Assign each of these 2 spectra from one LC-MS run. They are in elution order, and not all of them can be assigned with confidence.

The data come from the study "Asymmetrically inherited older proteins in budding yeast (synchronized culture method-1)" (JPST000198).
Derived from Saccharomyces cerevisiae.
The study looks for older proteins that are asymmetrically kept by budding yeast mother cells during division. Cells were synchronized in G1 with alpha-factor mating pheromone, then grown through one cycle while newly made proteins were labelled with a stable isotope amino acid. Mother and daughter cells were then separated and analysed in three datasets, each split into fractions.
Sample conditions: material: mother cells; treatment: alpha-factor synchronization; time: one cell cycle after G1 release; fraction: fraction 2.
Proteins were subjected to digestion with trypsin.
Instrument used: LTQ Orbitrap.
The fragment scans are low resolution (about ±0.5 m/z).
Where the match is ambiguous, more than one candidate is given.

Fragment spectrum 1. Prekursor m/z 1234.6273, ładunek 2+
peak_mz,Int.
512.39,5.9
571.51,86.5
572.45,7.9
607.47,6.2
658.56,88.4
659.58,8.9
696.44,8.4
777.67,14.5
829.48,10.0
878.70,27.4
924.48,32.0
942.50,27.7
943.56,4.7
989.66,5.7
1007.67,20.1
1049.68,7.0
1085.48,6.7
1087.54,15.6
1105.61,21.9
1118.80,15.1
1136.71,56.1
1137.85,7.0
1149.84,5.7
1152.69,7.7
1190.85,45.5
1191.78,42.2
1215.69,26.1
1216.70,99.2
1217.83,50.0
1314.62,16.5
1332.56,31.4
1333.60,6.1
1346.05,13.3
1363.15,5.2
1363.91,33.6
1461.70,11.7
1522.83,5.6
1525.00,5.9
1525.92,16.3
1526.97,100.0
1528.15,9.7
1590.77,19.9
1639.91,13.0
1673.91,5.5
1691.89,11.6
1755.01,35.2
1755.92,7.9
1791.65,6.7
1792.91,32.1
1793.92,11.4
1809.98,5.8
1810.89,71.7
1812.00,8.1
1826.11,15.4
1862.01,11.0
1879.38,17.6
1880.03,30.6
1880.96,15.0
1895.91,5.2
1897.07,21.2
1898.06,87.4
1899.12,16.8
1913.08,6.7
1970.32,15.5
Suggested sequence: C(cam)KRVVADIIM(ox)EHDLLGYYEK - 50% / something unlisted - 50%
Neutral mass: 2467.240 Da
Peaks accounted for: 1526.97 -> y12; 1755.01 -> y14; 924.48 -> b8-H2O; 942.50 -> b8; 1826.11 -> y15; 1639.91 -> y13; 829.48 -> b7; 1528.15 -> y12 isotope; 696.44 -> b6-H2O; 1755.92 -> y14 isotope; 1809.98 -> b15; 943.56 -> b8 isotope

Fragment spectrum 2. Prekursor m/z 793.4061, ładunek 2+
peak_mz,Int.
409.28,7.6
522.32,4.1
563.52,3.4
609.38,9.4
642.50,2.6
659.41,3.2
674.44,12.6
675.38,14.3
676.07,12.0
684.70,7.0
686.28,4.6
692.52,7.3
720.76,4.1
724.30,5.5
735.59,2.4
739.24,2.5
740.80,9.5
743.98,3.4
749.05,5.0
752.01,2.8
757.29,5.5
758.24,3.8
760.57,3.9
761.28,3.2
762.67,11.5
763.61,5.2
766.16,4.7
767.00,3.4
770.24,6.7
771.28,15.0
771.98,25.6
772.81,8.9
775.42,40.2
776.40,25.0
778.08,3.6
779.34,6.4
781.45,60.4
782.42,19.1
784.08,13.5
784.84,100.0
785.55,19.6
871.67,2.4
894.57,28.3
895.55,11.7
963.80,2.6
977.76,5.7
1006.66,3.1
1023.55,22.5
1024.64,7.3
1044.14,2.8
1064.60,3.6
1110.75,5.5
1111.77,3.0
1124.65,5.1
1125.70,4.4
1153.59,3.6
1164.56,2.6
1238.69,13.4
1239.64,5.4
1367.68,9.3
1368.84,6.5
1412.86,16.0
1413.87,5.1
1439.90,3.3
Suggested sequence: unknown
Neutral mass: 1584.798 Da